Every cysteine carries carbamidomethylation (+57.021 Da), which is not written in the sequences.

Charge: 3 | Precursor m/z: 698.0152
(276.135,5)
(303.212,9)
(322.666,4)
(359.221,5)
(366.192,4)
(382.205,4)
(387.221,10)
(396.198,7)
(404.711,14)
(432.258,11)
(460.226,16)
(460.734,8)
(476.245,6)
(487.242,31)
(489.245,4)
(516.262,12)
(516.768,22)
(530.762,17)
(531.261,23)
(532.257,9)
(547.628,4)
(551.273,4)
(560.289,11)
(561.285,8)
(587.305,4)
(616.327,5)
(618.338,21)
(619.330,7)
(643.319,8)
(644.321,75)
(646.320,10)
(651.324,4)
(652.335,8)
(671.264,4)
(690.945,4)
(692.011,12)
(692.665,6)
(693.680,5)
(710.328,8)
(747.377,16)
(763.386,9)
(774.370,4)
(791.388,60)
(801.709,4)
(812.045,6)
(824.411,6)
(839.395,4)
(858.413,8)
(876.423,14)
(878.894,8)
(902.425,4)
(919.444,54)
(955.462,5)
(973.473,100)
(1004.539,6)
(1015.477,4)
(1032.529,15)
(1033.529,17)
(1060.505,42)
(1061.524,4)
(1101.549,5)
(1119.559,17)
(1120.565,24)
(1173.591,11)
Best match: RVMEQFQLSPEEWEKR
Posterior probability: 99%
Next best: n/a
PTMs: none; Error: +1.4 ppm; Matched intensity: 79%; Backbone bonds with an ion: 12 of 15; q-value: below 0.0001; Precursor neutral mass: 2091.024 Da; Residues the ladder does not order: R1-M3, K15-R16
Ion assignments: 973.473 -> y7 | 644.321 -> b5 | 791.388 -> b6 | 919.444 -> b7 | 1060.505 -> y8 | 487.242 -> y7^2 | 531.261 -> y8^2+i | 516.768 -> b8^2 | 618.338 -> y4 | 530.762 -> y8^2 | 1119.559 -> b9 | 1033.529 -> b8+i | 747.377 -> y5 | 460.226 -> b7^2 | 1032.529 -> b8 | 876.423 -> y6 | 516.262 -> b4 | 692.011 -> precursor-H2O^3 | 1173.591 -> y9 | 560.289 -> b9^2 | 432.258 -> y3 | 387.221 -> b3 | 303.212 -> y2 | 858.413 -> y6-H2O | 396.198 -> b6^2 | 1004.539 -> a8 | 955.462 -> y7-H2O | 1101.549 -> b9-H2O | 276.135 -> int. QF | 359.221 -> a3 | 616.327 -> a5 | 587.305 -> y9^2 | 322.666 -> b5^2 | 651.324 -> y10^2 | 902.425 -> b7-NH3 | 774.370 -> b6-NH3 | 671.264 -> int. PEEWE | 551.273 -> b9-H2O^2

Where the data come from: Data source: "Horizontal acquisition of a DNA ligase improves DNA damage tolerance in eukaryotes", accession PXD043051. Taxon: Adineta vaga. Sample details: material: whole animal soluble protein extract. Protease for the digest: trypsin. Analysis was carried out on timsTOF Pro.